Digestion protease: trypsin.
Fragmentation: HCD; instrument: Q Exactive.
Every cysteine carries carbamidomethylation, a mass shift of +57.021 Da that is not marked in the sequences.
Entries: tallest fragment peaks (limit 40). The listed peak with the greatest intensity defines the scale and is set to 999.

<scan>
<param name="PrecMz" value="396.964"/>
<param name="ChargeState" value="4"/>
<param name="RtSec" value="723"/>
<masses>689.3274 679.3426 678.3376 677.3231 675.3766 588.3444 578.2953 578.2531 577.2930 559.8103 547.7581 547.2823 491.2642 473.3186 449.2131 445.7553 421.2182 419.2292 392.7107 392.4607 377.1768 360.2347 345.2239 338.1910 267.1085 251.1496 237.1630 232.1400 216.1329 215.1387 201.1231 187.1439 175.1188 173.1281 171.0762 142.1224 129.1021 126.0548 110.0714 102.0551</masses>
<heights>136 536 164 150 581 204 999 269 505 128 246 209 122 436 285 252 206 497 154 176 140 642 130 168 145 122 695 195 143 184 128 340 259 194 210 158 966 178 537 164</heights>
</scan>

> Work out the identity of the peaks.
y3 (360.2347) | y4 (473.3186) | y4 2+ (237.1630) | y5 (588.3444) | y6 (675.3766) | y6 2+ (338.1910) | y8 2+ (445.7553) | y10 2+ (559.8103) | y11 3+ (419.2292) | y1-H2O (129.1021) | b4-H2O (449.2131) | b5-H2O (578.2531) | b6-H2O (677.3231) | b10-H2O 2+ (547.7581) | a1 (102.0551) | p-H2O 4+ (392.4607) | p-NH3 4+ (392.7107) | internal-SL-CO (173.1281) | internal-SL (201.1231) | internal-SK (216.1329) | internal-LH (251.1496) | internal-HE (267.1085) | imm. H (110.0714)

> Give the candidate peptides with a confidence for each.
ESLHEVSKSDLGRK
Probability: 99%
Next best: nothing close

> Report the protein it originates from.
Mitochondrial import inner membrane translocase subunit TIM44 (TIMM44, O43615), residues 131 to 144.

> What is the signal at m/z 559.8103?
m/z 559.8103 = y10 2+; the last 10 residues (EVSKSDLGRK), charge 2+.

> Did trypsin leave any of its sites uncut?
It contains 2, located after K8 and R13.